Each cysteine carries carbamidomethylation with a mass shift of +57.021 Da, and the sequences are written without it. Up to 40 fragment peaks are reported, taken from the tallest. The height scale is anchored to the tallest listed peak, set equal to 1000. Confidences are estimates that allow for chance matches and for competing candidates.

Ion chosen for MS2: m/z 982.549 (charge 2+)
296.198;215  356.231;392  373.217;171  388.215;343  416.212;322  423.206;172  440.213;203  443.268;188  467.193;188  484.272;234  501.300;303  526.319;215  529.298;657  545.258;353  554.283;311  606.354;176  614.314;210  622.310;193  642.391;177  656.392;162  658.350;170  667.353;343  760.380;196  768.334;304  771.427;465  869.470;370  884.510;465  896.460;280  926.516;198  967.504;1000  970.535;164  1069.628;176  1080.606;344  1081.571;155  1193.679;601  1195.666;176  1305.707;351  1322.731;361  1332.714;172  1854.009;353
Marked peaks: {"554.283": "y5", "667.353": "y6", "896.460": "y8", "967.504": "y9", "1080.606": "y10", "1193.679": "y11", "1322.731": "y12", "869.470": "y17++", "529.298": "b6", "642.391": "b7", "771.427": "b8", "884.510": "b9", "423.206": "y4-NH3", "1305.707": "y12-NH3", "296.198": "b3-H2O"}
Top candidate: ILSSGAIEILATQLNHAGR
Confidence in the match: 0.99
Modified residues: none | Matched intensity: 52% | Bond coverage: 9 of 18 | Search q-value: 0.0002 | From protein: Hemicentin-1 (HMCN1, Q96RW7) | Protein positions: 3946-3964 | Neutral mass: 1963.083 Da | Order taken from the database: S3-A6, T12-Q13, N15-R19

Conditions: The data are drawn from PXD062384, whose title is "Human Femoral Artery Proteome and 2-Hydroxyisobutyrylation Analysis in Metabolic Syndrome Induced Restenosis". Sample: Homo sapiens. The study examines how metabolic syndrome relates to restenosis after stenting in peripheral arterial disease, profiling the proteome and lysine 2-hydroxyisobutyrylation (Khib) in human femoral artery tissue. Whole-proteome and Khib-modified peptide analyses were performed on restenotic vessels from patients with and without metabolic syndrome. Digestion of the proteins employed trypsin. The instrument in this experiment was timsTOF Pro. These are deconvoluted peaks, so an ion of higher charge, the precursor included, can appear at its 1+ m/z.